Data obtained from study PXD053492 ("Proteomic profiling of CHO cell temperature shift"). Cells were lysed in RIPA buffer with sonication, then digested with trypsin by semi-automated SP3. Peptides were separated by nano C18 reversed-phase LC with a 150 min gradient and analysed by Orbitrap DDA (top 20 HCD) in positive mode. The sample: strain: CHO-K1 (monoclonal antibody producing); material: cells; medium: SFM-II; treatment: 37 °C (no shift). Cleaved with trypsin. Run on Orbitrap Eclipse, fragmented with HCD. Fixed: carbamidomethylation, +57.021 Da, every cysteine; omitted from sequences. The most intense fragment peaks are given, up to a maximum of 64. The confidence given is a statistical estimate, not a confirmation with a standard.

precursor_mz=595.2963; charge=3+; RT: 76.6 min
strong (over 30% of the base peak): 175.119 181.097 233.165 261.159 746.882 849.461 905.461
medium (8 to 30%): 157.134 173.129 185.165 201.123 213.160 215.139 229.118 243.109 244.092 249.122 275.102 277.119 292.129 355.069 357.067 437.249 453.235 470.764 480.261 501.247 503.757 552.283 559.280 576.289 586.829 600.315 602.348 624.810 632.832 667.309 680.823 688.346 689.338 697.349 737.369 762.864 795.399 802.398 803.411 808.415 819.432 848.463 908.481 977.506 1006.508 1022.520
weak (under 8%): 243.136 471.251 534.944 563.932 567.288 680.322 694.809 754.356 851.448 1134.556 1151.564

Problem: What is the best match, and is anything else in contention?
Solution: YQVELENLKDDYVR (confidence 99%)

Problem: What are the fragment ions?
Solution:
  746.882 y12++
  175.119 y1
  292.129 b2
  802.398 y13-NH3++
  632.832 y10++
  795.399 y6
  697.349 y11++
  667.309 y5
  688.346 y11-H2O++
  1022.520 y8
  437.249 y3
  552.283 y4
  576.289 y9++
  908.481 y7
  275.102 b2-NH3
  1134.556 y9-NH3
  567.288 y9-H2O++
  1151.564 y9
Apparently also in the isolation window: FLFENQTPAHVYYR, 3+, precursor 595.63. Ions: b2 261.159, y3 501.247, y4 600.315, y5 737.369, y6 808.415, y7 905.461, y8 1006.508